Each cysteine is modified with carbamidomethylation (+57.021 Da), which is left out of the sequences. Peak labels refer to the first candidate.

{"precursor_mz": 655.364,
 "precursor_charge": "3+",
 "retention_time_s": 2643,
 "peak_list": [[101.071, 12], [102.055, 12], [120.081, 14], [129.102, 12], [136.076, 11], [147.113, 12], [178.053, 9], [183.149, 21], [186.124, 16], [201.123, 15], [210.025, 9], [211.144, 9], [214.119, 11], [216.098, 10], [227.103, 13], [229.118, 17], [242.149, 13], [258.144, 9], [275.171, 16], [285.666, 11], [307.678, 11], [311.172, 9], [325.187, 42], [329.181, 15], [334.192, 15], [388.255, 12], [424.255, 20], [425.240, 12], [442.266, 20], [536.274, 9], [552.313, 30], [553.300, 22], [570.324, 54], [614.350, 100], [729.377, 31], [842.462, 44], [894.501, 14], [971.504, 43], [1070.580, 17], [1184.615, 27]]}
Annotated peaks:
  147.113 y1 +K
  275.171 y2 +Q
  388.255 y3 +I
  614.350 y5 +PE
  307.678 y5++
  729.377 y6 +D
  842.462 y7 +I
  971.504 y8 +E
  1070.580 y9 +V
  1184.615 y10 +N
  216.098 b2 +QS
  329.181 b3 +L
  442.266 b4 +L
  570.324 b5 +Q
  894.501 b8 +PLN
  129.102 y1-H2O
  258.144 y2-NH3
  311.172 b3-H2O
  424.255 b4-H2O
  425.240 b4-NH3
  552.313 b5-H2O
  553.300 b5-NH3
  101.071 a1
  183.149 int PL-CO
  186.124 int NV-CO
  201.123 int SL
  211.144 int PL
  214.119 int NV
  227.103 int PE
  229.118 int VE
  242.149 int LQ
  325.187 int PLN
  102.055 Imm-E
Proposed peptide: QSLLQPLNVEIDPEIQK - confident, 99%
Modifications: none | Formula: C87H146N22O29 | Calculated mass: 1963.0626 Da | Source protein: Keratin, type II cytoskeletal 1 (KRT1, P04264) | Position in protein: 159-175 | Taxon: Homo sapiens | Order not fixed by the main ion series: Q1-S2, P6-L7, P13-E14

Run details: The sample analysed here came from Homo sapiens. Experimental condition: strain: HUVEC; material: endothelial cell lysate immunoprecipitate; treatment: VEGF; time: 60 min; method: nanoLC-MS/MS Q Exactive, label-free DDA. Precursors were fragmented using HCD.